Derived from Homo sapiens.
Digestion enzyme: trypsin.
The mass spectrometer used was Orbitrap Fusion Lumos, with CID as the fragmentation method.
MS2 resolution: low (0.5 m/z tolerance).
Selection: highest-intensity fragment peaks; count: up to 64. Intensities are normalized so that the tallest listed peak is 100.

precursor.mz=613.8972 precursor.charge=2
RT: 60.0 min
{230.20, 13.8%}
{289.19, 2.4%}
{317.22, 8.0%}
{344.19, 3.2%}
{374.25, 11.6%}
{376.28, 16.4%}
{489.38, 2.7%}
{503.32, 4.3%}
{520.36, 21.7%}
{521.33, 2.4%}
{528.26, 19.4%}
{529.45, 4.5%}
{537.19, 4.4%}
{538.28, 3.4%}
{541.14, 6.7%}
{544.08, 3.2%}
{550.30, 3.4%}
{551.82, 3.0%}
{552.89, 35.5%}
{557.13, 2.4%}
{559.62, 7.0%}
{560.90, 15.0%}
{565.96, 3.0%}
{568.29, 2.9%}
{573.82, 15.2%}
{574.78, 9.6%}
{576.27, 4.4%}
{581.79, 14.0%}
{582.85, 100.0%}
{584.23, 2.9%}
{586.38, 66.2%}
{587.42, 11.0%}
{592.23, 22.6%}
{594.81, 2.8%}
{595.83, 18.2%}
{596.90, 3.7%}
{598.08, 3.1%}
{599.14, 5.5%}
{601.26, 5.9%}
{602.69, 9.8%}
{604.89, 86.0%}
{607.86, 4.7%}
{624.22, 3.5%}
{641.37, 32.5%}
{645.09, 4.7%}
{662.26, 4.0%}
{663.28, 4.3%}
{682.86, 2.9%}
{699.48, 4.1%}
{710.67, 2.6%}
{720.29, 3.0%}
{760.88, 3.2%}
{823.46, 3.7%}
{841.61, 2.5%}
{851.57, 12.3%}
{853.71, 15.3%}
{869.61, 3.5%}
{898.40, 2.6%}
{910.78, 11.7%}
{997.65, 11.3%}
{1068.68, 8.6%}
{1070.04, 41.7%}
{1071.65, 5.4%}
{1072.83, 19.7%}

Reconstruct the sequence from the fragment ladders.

Precursor at m/z 613.8972 and 2+, hence neutral mass 1225.780 Da.

y ions read from the C-terminal end; the starting point is water plus a proton (19.018):
y1 376.28: +357.26 = K(+229.16)
y2 489.38: +113.10 = L/I
y3 586.38: +97.00 = P
y4 699.48: +113.10 = L/I
y6 853.71: +154.23 = a gap, perhaps G + P
y7 910.78: +57.07 = G
The last y ion falls 316.01 short of MH+, which corresponds to S with the terminal +229.16

Take a proton (1.007) as the start and read the b series from the N-terminus:
b1 317.22: +316.21 = S with the terminal +229.16
b2 374.25: +57.03 = G
b4 528.26: +154.01 = a gap, perhaps G + P
b5 641.37: +113.11 = L/I
b7 851.57: +210.20 = a gap, perhaps L/I + P
Beyond the last b ion, up to the whole peptide (MH+, less water): 357.21 = K(+229.16)

Putting the steps together: (+229.16)-SG{154.01}LPLK(+229.16). This is not a full sequence. Read L as L or I.

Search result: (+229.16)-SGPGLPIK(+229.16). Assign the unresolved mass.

PG weighs 154.074, for the gap of 154.01.
Its calculated mass is 1225.780 Da, and the precursor gives 1225.780.

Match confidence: 99%
Ions assigned:
376.28: y1
489.38: y2
586.38: y3
699.48: y4
853.71: y6
910.78: y7
317.22: b1
374.25: b2
528.26: b4
641.37: b5
851.57: b7
289.19: a1
604.89: precursor-H2O^2
529.45: b4+i
587.42: y3+i